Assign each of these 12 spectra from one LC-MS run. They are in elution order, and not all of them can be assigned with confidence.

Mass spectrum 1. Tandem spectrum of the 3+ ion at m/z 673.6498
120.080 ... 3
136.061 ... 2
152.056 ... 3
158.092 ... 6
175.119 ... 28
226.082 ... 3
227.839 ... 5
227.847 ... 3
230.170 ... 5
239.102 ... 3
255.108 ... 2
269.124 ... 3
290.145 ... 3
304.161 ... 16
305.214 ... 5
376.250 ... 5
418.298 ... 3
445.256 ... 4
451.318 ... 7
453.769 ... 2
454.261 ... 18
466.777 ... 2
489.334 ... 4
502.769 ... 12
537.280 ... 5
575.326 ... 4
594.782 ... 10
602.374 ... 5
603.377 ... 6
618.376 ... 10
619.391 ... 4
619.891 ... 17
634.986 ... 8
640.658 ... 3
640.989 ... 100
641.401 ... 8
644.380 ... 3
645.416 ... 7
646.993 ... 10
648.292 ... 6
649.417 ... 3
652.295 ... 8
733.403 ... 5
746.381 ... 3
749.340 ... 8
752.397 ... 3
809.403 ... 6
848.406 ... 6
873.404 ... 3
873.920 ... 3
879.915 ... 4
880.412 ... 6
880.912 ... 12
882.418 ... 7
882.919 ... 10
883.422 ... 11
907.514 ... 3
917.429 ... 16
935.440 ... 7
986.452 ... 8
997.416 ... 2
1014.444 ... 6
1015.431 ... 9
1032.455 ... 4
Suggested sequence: (+304.21)-ALEDRN(+0.98)S(+79.97)VTSQEER
Confidence: strong
Matched intensity: 53%; Bonds covered: 11 of 13
Ion assignments: 175.119 is y1+, 304.161 is y2+, 648.292 is y5+, 749.340 is y6+, 848.406 is y7+, 376.250 is b1+, 489.334 is b2+, 618.376 is b3+, 733.403 is b4+, 445.256 is b5++, 502.769 is b6++, 158.092 is y1-NH3+, 917.429 is y8-H3PO4+, 1032.455 is y9-H3PO4+, 594.782 is y10-H3PO4++, 652.295 is y11-H3PO4++, 537.280 is b7-H3PO4++, 809.403 is b12-H3PO4++, 873.920 is b13-H3PO4++, 640.989 is p-H3PO4+++, 305.214 is cleaved tag

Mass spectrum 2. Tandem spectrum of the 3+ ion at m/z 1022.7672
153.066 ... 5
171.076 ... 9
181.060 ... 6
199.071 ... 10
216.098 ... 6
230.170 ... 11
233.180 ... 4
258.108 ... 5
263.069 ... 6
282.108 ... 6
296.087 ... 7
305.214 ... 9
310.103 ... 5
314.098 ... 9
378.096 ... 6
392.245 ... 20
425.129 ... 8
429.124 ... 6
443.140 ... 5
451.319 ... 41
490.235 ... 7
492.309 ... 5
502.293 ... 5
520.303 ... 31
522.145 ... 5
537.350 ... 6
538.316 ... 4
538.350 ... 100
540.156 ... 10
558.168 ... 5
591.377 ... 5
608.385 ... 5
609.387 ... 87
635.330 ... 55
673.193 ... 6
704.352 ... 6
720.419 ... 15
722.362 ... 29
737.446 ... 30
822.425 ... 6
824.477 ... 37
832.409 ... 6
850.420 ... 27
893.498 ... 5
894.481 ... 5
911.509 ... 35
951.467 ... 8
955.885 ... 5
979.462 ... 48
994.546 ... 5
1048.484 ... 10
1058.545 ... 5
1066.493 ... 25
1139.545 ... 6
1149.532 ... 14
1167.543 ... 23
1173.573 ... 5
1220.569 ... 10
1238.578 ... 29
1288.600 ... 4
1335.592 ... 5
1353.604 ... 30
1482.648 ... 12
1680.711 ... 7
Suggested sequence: (+304.21)-SQN(+0.98)SQES(+79.97)TADESEDDM(+15.99)SSQASK(+304.21)
Confidence: strong
Matched intensity: 72%; Bonds covered: 15 of 21
Ion assignments: 451.319 is y1+, 538.350 is y2+, 609.387 is y3+, 737.446 is y4+, 824.477 is y5+, 911.509 is y6+, 1058.545 is y7+, 1173.573 is y8+, 1288.600 is y9+, 392.245 is b1+, 520.303 is b2+, 635.330 is b3+, 722.362 is b4+, 850.420 is b5+, 979.462 is b6+, 591.377 is y3-H2O+, 720.419 is y4-NH3+, 893.498 is y6-H2O+, 894.481 is y6-NH3+, 994.546 is y7-CH4SO+, 502.293 is b2-H2O+, 704.352 is b4-H2O+, 832.409 is b5-H2O+, 1048.484 is b7-H3PO4+, 1149.532 is b8-H3PO4+, 1220.569 is b9-H3PO4+, 1335.592 is b10-H3PO4+, 1680.711 is b13-H3PO4+, 492.309 is a2+, 822.425 is a5+, 951.467 is a6+, 216.098 is int. SQ, 258.108 is int. QE, 263.069 is int. DM(+15.99), 378.096 is int. DDM(+15.99), 305.214 is cleaved tag

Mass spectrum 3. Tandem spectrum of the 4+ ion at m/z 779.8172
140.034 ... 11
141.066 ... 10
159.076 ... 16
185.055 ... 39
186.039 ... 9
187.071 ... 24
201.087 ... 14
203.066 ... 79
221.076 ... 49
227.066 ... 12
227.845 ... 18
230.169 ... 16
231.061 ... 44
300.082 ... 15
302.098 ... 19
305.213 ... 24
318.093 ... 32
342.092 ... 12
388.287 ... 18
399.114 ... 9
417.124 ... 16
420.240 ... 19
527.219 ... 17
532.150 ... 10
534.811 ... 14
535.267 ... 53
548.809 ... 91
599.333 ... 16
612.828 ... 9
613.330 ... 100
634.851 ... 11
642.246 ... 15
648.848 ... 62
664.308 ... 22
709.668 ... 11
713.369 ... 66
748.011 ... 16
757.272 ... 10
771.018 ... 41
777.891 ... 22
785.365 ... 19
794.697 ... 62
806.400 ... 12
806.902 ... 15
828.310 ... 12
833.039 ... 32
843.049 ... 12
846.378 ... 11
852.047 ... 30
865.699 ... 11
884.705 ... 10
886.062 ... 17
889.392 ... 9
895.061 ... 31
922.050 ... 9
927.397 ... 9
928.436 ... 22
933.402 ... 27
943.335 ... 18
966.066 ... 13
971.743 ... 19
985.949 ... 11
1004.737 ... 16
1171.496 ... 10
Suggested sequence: (+304.21)-DDEK(+304.21)EAEEGEDDRDS(+79.97)AN(+0.98)GEDDS
Confidence: strong
Matched intensity: 57%; Bonds covered: 16 of 21
Ion assignments: 221.076 is y2+, 420.240 is b1+, 535.267 is b2+, 664.308 is b3+, 548.809 is b4++, 613.330 is b5++, 648.848 is b6++, 713.369 is b7++, 777.891 is b8++, 806.400 is b9++, 928.436 is b11++, 985.949 is b12++, 709.668 is b13+++, 748.011 is b14+++, 865.699 is b17+++, 884.705 is b18+++, 966.066 is b20+++, 203.066 is y2-H2O+, 318.093 is y3-H2O+, 159.076 is int. EG-CO, 187.071 is int. EG, 201.087 is int. EA, 231.061 is int. DD, 302.098 is int. GED, 417.124 is int. GEDD, 305.213 is cleaved tag, 806.902 is b9++ M+1

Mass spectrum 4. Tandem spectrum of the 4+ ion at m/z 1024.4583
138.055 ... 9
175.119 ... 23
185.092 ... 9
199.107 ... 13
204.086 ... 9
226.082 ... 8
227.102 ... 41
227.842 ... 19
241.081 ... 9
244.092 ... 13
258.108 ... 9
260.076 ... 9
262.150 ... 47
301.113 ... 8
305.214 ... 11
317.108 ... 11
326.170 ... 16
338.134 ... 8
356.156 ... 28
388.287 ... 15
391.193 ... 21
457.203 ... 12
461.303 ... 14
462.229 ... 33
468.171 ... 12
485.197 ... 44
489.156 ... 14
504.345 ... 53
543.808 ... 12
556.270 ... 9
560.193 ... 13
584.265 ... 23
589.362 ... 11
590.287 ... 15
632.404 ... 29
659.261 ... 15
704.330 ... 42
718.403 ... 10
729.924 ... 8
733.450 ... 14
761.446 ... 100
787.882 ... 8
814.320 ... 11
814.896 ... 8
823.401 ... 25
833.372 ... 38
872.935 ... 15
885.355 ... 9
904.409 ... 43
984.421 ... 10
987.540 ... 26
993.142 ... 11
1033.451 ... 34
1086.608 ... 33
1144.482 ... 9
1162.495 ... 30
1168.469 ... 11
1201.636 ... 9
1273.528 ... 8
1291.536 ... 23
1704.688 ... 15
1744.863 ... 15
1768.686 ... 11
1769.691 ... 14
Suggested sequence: AK(+304.21)QEPEVNGGSGDAVPSGNEVSENM(+15.99)EEEAENQAESR
Confidence: strong
Matched intensity: 73%; Bonds covered: 17 of 35; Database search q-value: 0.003
Ion assignments: 175.119 is y1+, 262.150 is y2+, 391.193 is y3+, 462.229 is y4+, 590.287 is y5+, 704.330 is y6+, 833.372 is y7+, 904.409 is y8+, 1033.451 is y9+, 1162.495 is y10+, 1291.536 is y11+, 1768.686 is y15+, 504.345 is b2+, 632.404 is b3+, 761.446 is b4+, 987.540 is b6+, 1086.608 is b7+, 543.808 is b7++, 1144.482 is y10-H2O+, 1273.528 is y11-H2O+, 1704.688 is y15-CH4SO+, 733.450 is a4+, 185.092 is int. PS, 199.107 is int. EP-CO, 226.082 is int. NE-H2O, 227.102 is int. EP, 244.092 is int. NE, 258.108 is int. QE, 301.113 is int. GNE, 317.108 is int. GSGD, 326.170 is int. PEV, 356.156 is int. PSGN, 485.197 is int. PSGNE, 584.265 is int. PSGNEV, 305.214 is cleaved tag, 1769.691 is y15+ M+1

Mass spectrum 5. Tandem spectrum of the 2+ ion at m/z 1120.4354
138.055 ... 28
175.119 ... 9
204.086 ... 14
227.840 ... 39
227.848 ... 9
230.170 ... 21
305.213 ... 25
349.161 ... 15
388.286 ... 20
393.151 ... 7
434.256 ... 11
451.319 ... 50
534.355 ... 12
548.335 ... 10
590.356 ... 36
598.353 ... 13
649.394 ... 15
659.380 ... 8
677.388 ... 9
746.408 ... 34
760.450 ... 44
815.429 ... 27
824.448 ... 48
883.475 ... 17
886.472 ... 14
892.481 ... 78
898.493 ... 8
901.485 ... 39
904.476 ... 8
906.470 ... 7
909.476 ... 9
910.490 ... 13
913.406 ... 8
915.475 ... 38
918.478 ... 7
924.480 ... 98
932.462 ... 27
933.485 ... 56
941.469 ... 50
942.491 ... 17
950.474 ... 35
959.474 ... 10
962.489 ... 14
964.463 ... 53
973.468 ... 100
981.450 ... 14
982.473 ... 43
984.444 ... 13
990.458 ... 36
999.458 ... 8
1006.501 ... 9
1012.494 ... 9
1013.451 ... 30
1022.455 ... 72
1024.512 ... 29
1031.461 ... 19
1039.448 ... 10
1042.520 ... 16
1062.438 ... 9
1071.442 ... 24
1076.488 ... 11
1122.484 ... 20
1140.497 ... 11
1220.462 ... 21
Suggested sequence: (+304.21)-ERSS(+79.97)S(+79.97)AS(+79.97)S(+79.97)PEM(+15.99)K(+304.21)
Confidence: strong
Close rivals: (+304.21)-ERS(+79.97)SS(+79.97)AS(+79.97)S(+79.97)PEM(+15.99)K(+304.21) (very weak)
Matched intensity: 22%; Bonds covered: 6 of 11; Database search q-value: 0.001
Ion assignments for the first candidate: 451.319 is y1+, 598.353 is y2+, 824.448 is y4+, 434.256 is b1+, 590.356 is b2+, 677.388 is b3+, 534.355 is y2-CH4SO+, 760.450 is y4-CH4SO+, 659.380 is b3-H2O+, 746.408 is b4-H3PO4+, 913.406 is b5-H3PO4+, 984.444 is b6-H3PO4+, 649.394 is a3+, 1071.442 is p-H3PO4++, 305.213 is cleaved tag

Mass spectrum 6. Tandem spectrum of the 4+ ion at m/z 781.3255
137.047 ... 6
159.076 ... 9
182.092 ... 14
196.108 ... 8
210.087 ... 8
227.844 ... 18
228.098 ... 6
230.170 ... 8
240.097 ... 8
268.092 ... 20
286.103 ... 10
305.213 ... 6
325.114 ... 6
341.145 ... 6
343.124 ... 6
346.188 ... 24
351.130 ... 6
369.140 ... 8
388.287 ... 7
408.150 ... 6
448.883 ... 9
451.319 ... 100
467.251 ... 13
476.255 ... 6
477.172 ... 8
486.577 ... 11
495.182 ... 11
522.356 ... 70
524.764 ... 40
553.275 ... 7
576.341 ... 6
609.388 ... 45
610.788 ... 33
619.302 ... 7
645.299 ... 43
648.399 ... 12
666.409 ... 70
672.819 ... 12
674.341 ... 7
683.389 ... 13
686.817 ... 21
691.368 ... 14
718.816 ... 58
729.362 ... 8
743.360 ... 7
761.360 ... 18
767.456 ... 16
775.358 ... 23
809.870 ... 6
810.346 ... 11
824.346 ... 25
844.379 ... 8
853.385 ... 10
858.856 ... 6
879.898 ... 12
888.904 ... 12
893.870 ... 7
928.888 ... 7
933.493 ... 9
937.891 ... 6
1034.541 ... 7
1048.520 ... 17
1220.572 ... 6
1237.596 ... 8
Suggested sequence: (+304.21)-RDDIEDGDS(+79.97)M(+15.99)IS(+79.97)SATS(+79.97)DTGSAK(+304.21)
Confidence: weak
Close rivals: (+304.21)-RDDIEDGDS(+79.97)M(+15.99)IS(+79.97)SAT(+79.97)SDTGSAK(+304.21) (very weak); (+304.21)-RDDIEDGDS(+79.97)M(+15.99)ISS(+79.97)ATS(+79.97)DTGSAK(+304.21) (very weak)
Ion assignments for the first candidate: 451.319 is y1+, 522.356 is y2+, 609.388 is y3+, 666.409 is y4+, 767.456 is y5+, 576.341 is b2+, 691.368 is b3+, 346.188 is b3++, 933.493 is b5+, 467.251 is b5++, 1048.520 is b6+, 524.764 is b6++, 553.275 is b7++, 1220.572 is b8+, 610.788 is b8++, 824.346 is b11++, 648.399 is y4-H2O+, 476.255 is y7-H3PO4++, 674.341 is b3-NH3+, 645.299 is b9-H3PO4++, 718.816 is b10-H3PO4++, 775.358 is b11-H3PO4++, 858.856 is b12-H3PO4++, 937.891 is b14-H3PO4++, 159.076 is int. SA, 305.213 is cleaved tag

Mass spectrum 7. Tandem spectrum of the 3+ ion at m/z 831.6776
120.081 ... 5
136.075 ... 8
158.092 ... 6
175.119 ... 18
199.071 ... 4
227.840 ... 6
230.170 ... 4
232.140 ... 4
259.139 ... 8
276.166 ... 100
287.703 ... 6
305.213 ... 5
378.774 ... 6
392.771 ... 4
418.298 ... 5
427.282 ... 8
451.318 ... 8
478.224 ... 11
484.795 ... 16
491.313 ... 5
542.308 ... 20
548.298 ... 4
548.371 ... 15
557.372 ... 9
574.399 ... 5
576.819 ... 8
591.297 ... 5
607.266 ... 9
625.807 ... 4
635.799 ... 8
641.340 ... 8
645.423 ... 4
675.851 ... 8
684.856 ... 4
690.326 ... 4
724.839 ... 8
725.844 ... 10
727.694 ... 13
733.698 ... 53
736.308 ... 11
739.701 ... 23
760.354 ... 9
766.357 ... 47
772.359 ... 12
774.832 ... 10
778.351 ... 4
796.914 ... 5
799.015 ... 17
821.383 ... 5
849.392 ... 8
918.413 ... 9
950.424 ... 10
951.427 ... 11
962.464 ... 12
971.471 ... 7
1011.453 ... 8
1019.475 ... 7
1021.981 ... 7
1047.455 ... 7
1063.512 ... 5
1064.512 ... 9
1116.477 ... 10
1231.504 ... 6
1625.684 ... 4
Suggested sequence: (+304.21)-LRPIS(+79.97)DDS(+79.97)ES(+79.97)IEESDTR
Confidence: very strong
Matched intensity: 42%; Bonds covered: 10 of 16; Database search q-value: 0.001
Ion assignments: 175.119 is y1+, 276.166 is y2+, 478.224 is y4+, 607.266 is y5+, 736.308 is y6+, 849.392 is y7+, 418.298 is b1+, 574.399 is b2+, 287.703 is b2++, 392.771 is b4++, 591.297 is b7++, 158.092 is y1-NH3+, 259.139 is y2-NH3+, 918.413 is y8-H3PO4+, 1047.455 is y9-H3PO4+, 557.372 is b2-NH3+, 427.282 is b5-H3PO4++, 484.795 is b6-H3PO4++, 542.308 is b7-H3PO4++, 625.807 is b8-H3PO4++, 690.326 is b9-H3PO4++, 799.015 is p-H3PO4+++, 305.213 is cleaved tag

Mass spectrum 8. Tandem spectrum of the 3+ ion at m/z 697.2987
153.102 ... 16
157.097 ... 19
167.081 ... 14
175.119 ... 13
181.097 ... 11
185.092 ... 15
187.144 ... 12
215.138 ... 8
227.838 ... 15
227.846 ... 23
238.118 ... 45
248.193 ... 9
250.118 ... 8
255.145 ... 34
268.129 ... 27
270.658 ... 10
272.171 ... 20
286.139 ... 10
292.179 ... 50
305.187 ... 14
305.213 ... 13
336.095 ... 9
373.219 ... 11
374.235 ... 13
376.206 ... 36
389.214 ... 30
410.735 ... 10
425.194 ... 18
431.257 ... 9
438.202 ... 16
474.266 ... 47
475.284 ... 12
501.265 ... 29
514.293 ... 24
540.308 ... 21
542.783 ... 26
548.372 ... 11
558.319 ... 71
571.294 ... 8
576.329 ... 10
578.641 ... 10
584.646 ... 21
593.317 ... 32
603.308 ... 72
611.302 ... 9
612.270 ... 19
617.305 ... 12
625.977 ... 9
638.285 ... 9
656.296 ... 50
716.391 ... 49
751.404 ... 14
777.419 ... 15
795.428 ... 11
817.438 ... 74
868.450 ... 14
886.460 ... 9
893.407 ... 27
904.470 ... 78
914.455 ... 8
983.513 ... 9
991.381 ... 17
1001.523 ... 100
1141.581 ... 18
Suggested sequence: (+304.21)-S(+79.97)TT(+79.97)PGT(+79.97)PSTIETTPR
Confidence: moderate
Close rivals: (+304.21)-ST(+79.97)T(+79.97)PGT(+79.97)PSTIETTPR (very weak)
Ion assignments for the first candidate: 175.119 is y1+, 272.171 is y2+, 373.219 is y3+, 474.266 is y4+, 603.308 is y5+, 716.391 is y6+, 817.438 is y7+, 904.470 is y8+, 1001.523 is y9+, 501.265 is y9++, 255.145 is y2-NH3+, 886.460 is y8-H2O+, 983.513 is y9-H2O+, 542.783 is y10-H3PO4++, 1141.581 is y11-H3PO4+, 571.294 is y11-H3PO4++, 475.284 is b2-H3PO4+, 656.296 is b3-H3PO4+, 991.381 is b6-H3PO4+, 157.097 is int. PS-CO, 167.081 is int. PS-H2O, 185.092 is int. PS, 187.144 is int. TI-CO, 215.138 is int. TI, 268.129 is int. PST-H2O, 286.139 is int. PST, 336.095 is int. T(+79.97)PG, 305.213 is cleaved tag

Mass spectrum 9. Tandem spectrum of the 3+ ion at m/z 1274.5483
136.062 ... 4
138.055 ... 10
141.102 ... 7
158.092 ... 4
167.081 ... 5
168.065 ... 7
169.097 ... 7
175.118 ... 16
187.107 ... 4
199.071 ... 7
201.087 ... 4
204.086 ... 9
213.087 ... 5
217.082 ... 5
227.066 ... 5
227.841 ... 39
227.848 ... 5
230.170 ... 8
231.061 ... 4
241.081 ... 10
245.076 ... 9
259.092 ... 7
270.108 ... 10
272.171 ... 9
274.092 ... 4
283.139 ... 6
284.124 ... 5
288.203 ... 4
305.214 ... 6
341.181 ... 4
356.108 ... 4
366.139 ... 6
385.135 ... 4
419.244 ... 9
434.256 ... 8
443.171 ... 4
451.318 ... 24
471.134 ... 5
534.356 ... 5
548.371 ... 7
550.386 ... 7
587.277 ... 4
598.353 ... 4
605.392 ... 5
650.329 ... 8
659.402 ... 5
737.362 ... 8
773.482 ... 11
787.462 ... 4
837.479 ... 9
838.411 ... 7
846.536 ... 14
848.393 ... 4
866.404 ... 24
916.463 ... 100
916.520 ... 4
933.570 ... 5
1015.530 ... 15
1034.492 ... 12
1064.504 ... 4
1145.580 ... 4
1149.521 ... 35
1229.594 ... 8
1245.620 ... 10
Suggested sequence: (+304.21)-ESESEPADPGDVEEEEM(+15.99)DS(+79.97)ITEVPANC(+57.02)SVLR at M+1
Confidence: strong
Matched intensity: 56%; Bonds covered: 11 of 30; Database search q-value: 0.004
Ion assignments: 175.118 is y1+, 288.203 is y2+, 916.463 is y8+, 1015.530 is y9+, 1245.620 is y11+, 434.256 is b1+, 650.329 is b3+, 737.362 is b4+, 866.404 is b5+, 1034.492 is b7+, 1149.521 is b8+, 158.092 is y1-NH3+, 848.393 is b5-H2O+, 838.411 is a5+, 141.102 is int. PA-CO, 169.097 is int. PA, 187.107 is int. SV, 199.071 is int. SE-H2O, 213.087 is int. DP, 217.082 is int. SE, 241.081 is int. EE-H2O, 259.092 is int. EE, 270.108 is int. DPG, 283.139 is int. PAN, 284.124 is int. PAD, 385.135 is int. DPGD, 443.171 is int. PANC(+57.02), 305.214 is cleaved tag

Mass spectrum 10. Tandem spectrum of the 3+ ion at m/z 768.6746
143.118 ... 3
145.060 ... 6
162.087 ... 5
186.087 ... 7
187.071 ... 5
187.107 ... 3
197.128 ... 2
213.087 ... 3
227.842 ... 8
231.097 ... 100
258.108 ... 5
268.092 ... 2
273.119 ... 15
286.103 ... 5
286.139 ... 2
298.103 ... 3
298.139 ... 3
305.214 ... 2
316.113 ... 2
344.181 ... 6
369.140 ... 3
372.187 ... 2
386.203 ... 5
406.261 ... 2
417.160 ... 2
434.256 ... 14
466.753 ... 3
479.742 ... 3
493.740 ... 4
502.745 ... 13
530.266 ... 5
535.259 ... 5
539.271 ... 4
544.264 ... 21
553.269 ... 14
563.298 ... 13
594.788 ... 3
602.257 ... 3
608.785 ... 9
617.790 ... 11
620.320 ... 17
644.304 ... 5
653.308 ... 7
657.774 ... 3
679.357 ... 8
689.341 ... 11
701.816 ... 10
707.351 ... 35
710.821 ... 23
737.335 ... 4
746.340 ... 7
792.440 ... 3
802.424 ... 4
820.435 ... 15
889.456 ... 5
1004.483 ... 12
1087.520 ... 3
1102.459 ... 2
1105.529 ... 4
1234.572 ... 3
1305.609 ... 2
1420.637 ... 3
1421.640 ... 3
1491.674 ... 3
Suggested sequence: (+304.21)-EEGSLS(+79.97)DTEADAVSGQLPD
Confidence: very strong
Matched intensity: 63%; Bonds covered: 8 of 18; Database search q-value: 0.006
Ion assignments: 231.097 is y2+, 344.181 is y3+, 434.256 is b1+, 563.298 is b2+, 620.320 is b3+, 707.351 is b4+, 820.435 is b5+, 1102.459 is b7+, 213.087 is y2-H2O+, 689.341 is b4-H2O+, 802.424 is b5-H2O+, 889.456 is b6-H3PO4+, 1004.483 is b7-H3PO4+, 1105.529 is b8-H3PO4+, 1234.572 is b9-H3PO4+, 1305.609 is b10-H3PO4+, 1420.637 is b11-H3PO4+, 1491.674 is b12-H3PO4+, 406.261 is a1+, 679.357 is a4+, 792.440 is a5+, 145.060 is int. GS, 186.087 is int. GQ, 187.071 is int. EG, 187.107 is int. VS, 258.108 is int. ADA, 273.119 is int. SGQ, 286.139 is int. DAV, 298.103 is int. EAD-H2O, 316.113 is int. EAD, 372.187 is int. VSGQ, 386.203 is int. SGQL, 417.160 is int. DTEA, 305.214 is cleaved tag, 1421.640 is b11-H3PO4+ M+1

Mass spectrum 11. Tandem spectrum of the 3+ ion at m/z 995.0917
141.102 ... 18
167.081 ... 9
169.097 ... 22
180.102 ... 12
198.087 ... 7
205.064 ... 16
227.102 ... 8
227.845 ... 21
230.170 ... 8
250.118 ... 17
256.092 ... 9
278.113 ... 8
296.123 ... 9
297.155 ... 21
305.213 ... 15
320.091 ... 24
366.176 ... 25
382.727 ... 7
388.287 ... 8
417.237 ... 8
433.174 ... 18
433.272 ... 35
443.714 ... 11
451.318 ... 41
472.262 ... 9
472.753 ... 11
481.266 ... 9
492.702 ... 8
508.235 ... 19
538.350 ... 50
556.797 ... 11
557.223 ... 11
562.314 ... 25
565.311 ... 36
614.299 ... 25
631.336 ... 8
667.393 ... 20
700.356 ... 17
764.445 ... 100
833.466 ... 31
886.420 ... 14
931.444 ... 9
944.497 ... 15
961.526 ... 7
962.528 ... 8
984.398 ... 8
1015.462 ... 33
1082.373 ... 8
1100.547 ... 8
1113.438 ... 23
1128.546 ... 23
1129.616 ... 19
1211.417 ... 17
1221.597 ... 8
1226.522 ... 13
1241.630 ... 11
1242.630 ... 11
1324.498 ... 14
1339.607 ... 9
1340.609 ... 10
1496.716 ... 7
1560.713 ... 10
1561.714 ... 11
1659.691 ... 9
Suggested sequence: (+304.21)-QES(+79.97)S(+79.97)GEEIIM(+15.99)GDPAQS(+79.97)PESK(+304.21)
Confidence: very strong
Matched intensity: 64%; Bonds covered: 11 of 19; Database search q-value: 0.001
Ion assignments: 451.318 is y1+, 538.350 is y2+, 667.393 is y3+, 764.445 is y4+, 382.727 is y4++, 931.444 is y5+, 614.299 is y8++, 433.272 is b1+, 562.314 is b2+, 1082.373 is b6+, 1211.417 is b7+, 1324.498 is b8+, 833.466 is y5-H3PO4+, 417.237 is y5-H3PO4++, 961.526 is y6-H3PO4+, 481.266 is y6-H3PO4++, 1129.616 is y8-H3PO4+, 565.311 is y8-H3PO4++, 631.336 is b3-H3PO4+, 984.398 is b6-H3PO4+, 1113.438 is b7-H3PO4+, 1226.522 is b8-H3PO4+, 1339.607 is b9-H3PO4+, 141.102 is int. PA-CO, 169.097 is int. PA, 205.064 is int. M(+15.99)G, 227.102 is int. PE, 297.155 is int. PAQ, 320.091 is int. M(+15.99)GD, 433.174 is int. IM(+15.99)GD, 305.213 is cleaved tag, 962.528 is y6-H3PO4+ M+1, 1340.609 is b9-H3PO4+ M+1

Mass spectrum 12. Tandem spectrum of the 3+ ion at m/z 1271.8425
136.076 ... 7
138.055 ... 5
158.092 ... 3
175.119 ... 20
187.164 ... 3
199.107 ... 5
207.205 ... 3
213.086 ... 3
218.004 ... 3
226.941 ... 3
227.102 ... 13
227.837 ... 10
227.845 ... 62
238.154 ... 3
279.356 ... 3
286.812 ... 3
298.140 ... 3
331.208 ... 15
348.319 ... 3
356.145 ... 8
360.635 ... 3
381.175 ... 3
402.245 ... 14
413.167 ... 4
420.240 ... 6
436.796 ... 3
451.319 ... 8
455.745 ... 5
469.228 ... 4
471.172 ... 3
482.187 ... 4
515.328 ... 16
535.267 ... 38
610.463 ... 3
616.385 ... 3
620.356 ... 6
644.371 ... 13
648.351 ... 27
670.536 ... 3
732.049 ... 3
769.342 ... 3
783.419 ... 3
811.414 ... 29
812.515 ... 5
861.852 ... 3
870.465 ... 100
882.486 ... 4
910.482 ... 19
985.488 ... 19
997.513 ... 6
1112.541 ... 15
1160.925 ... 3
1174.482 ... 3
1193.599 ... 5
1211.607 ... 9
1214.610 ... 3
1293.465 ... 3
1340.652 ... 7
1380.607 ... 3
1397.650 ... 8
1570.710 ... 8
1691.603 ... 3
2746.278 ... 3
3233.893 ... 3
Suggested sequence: (+304.21)-DDIYVSDVEDDGDDT(+79.97)S(+79.97)LDS(+79.97)DLDPEELAGVR
Confidence: strong
Matched intensity: 71%; Bonds covered: 18 of 29; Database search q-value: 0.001
Ion assignments: 175.119 is y1+, 331.208 is y3+, 402.245 is y4+, 515.328 is y5+, 644.371 is y6+, 870.465 is y8+, 985.488 is y9+, 1380.607 is y12+, 420.240 is b1+, 535.267 is b2+, 648.351 is b3+, 811.414 is b4+, 910.482 is b5+, 997.513 is b6+, 1112.541 is b7+, 1211.607 is b8+, 1340.652 is b9+, 1570.710 is b11+, 158.092 is y1-NH3+, 1397.650 is y13-H3PO4+, 1193.599 is b8-H2O+, 620.356 is a3+, 783.419 is a4+, 882.486 is a5+, 199.107 is int. PE-CO, 213.086 is int. DP, 227.102 is int. PE, 356.145 is int. PEE, 469.228 is int. PEEL, 471.172 is int. DPEE, 136.076 is imm. Y

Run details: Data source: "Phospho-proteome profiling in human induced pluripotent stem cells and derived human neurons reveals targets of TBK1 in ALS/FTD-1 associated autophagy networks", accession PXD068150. Sampled organism(s): Homo sapiens. Cell pellets lysed in guanidine HCl, reduced, alkylated, LysC/trypsin digested, TMTpro 18-plex labelled and pooled; TiO2 phosphopeptide enrichment with flow-through kept; high-pH reversed-phase fractionation; Orbitrap LC-MS/MS with HCD MS2. The sample: method: TMTpro 18-plex, Orbitrap HCD MS2. Proteolysis: trypsin. Ions fragmented via HCD.